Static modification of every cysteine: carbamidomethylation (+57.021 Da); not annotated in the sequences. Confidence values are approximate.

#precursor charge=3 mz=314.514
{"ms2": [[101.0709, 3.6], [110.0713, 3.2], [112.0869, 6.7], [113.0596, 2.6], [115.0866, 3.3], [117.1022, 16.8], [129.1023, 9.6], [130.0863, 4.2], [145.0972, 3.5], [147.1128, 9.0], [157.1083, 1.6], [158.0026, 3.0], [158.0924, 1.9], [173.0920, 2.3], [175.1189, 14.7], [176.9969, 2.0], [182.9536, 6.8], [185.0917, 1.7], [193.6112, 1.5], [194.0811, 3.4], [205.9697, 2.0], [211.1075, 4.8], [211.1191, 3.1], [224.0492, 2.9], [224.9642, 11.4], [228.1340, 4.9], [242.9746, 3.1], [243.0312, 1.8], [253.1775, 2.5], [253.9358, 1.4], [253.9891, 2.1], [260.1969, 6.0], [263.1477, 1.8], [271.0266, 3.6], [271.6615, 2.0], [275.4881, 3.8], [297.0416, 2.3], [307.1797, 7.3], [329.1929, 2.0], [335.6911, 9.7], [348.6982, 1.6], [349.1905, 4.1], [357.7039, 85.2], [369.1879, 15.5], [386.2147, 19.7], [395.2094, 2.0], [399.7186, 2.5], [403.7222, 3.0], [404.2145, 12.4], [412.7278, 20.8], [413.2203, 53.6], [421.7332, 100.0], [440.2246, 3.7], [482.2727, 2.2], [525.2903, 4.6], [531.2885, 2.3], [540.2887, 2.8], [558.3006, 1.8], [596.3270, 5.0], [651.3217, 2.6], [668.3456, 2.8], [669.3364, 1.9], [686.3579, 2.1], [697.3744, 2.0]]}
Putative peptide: VQTARPNR - firm, 99%
Matched intensity: 69%
Cleavages seen: 6 of 7
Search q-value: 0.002
Neutral mass: 940.520 Da
Fragment matches:
101.07: imm. Q
112.09: imm. R-NH3
145.10: int TA-CO
157.11: y1-H2O
158.09: y1-NH3
173.09: int TA
175.12: y1
193.61: y3++
211.11: b2-NH3
228.13: b2
263.15: y4-NH3++
271.66: y4++
307.18: y5++
329.19: int TAR
348.70: y6-H2O++
349.19: y6-NH3++
357.70: y6++
369.19: y3-NH3
386.21: y3
412.73: y7-H2O++
413.22: y7-NH3++
421.73: y7++
525.29: y4-NH3
596.33: y5-NH3
697.37: y6-NH3

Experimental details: The proteins had been digested by trypsin. Spectra were acquired by HCD fragmentation; the instrument was Orbitrap Exploris 480.